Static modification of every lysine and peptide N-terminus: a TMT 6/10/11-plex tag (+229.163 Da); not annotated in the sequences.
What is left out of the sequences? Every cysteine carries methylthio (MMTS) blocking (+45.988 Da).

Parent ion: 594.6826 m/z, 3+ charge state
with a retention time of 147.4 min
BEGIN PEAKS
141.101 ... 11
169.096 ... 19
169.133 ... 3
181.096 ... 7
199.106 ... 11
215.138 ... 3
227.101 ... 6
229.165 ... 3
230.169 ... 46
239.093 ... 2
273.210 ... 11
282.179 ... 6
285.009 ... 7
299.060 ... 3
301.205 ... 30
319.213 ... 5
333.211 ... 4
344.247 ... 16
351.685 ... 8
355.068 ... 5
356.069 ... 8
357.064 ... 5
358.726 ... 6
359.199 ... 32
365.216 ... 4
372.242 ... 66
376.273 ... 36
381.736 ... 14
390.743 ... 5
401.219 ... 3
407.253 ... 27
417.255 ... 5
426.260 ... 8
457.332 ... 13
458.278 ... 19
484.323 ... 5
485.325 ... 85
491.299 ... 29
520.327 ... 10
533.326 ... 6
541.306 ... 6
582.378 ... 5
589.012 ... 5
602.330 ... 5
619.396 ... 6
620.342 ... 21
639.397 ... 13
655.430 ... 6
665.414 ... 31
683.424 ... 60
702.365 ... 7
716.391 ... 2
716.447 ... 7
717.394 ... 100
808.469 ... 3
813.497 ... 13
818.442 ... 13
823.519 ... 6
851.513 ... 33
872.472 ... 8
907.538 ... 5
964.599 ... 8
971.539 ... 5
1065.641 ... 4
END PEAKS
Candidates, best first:
1. AALPTPALTPEDK - 99%
PTMs: only the fixed ones
Monoisotopic mass: 1781.0340 Da
Mass error: -4.5 ppm
Intensity explained: 75%
Cleavages seen: 11 of 12
Observed mass: 1781.026 Da
Residues the ladder does not order: P6-A7
Peak assignments:
376.273 → y1+
491.299 → y2+
620.342 → y3+
717.394 → y4+
359.199 → y4++
818.442 → y5+
301.205 → b1+
372.242 → b2+
485.325 → b3+
582.378 → b4+
683.424 → b5+
851.513 → b7+
964.599 → b8+
1065.641 → b9+
602.330 → y3-H2O+
541.306 → y8-H2O++
665.414 → b5-H2O+
273.210 → a1+
344.247 → a2+
457.332 → a3+
655.430 → a5+
823.519 → a7+
141.101 → internal PA-CO
169.096 → internal PA
181.096 → internal PT-H2O
199.106 → internal PT
215.138 → internal LT
227.101 → internal PE
282.179 → internal ALP
230.169 → tag ion

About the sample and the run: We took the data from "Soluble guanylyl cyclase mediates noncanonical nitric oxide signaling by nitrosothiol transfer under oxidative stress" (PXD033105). The study covers Mus musculus and Rattus norvegicus. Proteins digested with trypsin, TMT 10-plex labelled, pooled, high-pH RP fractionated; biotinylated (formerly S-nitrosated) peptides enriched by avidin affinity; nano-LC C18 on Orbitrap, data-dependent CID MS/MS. Protease for the digest: trypsin. Spectra were acquired on Q Exactive HF.